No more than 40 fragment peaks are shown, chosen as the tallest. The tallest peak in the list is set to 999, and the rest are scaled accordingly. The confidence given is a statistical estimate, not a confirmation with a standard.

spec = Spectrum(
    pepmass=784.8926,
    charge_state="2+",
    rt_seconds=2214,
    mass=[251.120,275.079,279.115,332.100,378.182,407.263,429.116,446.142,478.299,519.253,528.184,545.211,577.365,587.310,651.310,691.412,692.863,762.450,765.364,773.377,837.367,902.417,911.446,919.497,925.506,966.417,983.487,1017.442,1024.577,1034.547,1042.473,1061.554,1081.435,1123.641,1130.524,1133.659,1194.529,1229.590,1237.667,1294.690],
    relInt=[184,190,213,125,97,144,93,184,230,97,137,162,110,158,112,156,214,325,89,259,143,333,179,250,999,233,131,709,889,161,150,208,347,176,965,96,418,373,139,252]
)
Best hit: NC(cam)GNVVYANVAFLK [confident]
Modifications: carbamidomethylation on C2
Chemical formula: C70H109N19O20S
Precursor mass error: -7.0 ppm
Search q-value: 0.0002
Precursor neutral mass: 1567.771 Da
Annotated peaks: y3 +FLK 407.263, y4 +A 478.299, y5 +V 577.365, y6 +N 691.412, y7 +A 762.450, y8 +Y 925.506, y9 +V 1024.577, y10 +V 1123.641, y12 +GN 1294.690, b2 +NC(cam) 275.079, b3 +G 332.100, b4 +N 446.142, b5 +V 545.211, b4-NH3 429.116, b5-NH3 528.184

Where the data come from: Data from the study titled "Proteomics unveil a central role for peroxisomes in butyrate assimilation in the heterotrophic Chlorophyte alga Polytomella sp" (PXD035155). This sample is of Polytomella sp. SAG 198.80 origin. Digestion was done with trypsin. Measurements were performed with Q Exactive HF as the instrument.